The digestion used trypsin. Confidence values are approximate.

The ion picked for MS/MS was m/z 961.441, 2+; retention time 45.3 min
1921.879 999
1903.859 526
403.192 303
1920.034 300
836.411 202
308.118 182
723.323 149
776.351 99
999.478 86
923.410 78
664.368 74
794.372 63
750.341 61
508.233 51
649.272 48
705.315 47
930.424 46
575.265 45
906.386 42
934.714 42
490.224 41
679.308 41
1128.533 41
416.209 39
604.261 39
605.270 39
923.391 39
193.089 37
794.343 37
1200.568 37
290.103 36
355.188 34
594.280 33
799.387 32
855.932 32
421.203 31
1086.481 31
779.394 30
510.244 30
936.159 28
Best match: [+57.0215]-YSISNTAEYGDYVTGPK
Estimated confidence: 70%
Not ruled out: anything else - 30%
Precursor neutral mass: 1920.867 Da
Explained peaks: 664.368 y6, 779.394 y7, 836.411 y8, 999.478 y9, 1128.533 y10, 308.118 b2, 421.203 b3, 508.233 b4, 723.323 b6, 794.372 b7, 923.410 b8, 1086.481 b9, 799.387 y15-NH3++, 403.192 b3-H2O, 490.224 b4-H2O, 604.261 b5-H2O, 705.315 b6-H2O, 776.351 b7-H2O, 906.386 b8-NH3, 1921.879 p